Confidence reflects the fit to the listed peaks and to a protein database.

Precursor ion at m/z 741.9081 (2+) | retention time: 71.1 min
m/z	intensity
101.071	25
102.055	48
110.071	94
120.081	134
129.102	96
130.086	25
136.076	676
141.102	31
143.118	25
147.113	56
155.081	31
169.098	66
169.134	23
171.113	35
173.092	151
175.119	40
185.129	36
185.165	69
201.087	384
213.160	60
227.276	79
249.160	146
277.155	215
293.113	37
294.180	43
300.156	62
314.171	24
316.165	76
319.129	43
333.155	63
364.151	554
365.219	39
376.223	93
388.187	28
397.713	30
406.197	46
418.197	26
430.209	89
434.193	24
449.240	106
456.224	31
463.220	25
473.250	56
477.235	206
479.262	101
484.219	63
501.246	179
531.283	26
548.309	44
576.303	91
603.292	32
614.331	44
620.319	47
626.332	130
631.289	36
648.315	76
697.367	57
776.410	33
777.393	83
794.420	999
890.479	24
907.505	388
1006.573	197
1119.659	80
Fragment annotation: y1 +K (147.113) | y2 +F (294.180) | y3 +A (365.219) | y4 +N (479.262) | y5 +F (626.332) | y6 +A (697.367) | y7 +P (794.420) | y7^2 (397.713) | y8 +I (907.505) | y9 +V (1006.573) | y10 +L (1119.659) | b2 +AE (201.087) | b3 +Y (364.151) | b4 +L (477.235) | b5 +V (576.303) | y1-H2O (129.102) | y1-NH3 (130.086) | y2-NH3 (277.155) | y7-NH3 (777.393) | y8-NH3 (890.479) | a2 (173.092) | a4 (449.240) | a5 (548.309) | internal PA-CO (141.102) | internal PA (169.098) | internal LV-CO (185.165) | internal LV (213.160) | internal EY (293.113) | internal PAF (316.165) | internal AFN (333.155) | internal YLV (376.223) | internal EYL-H2O (388.187) | internal EYL (406.197) | internal PAFN (430.209) | internal PAFNA (501.246) | internal PAFNAF (648.315) | immonium E (102.055) | immonium F (120.081) | immonium Y (136.076)
Top candidate: AEYLVIPAFNAFK [tentative, 50%] / AEYLVLPAFNAFK [tentative, 50%]
The I/L forms fit the peaks equally well.
Observed mass: 1481.802 Da

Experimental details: The digestion used trypsin. How were the ions fragmented? By HCD.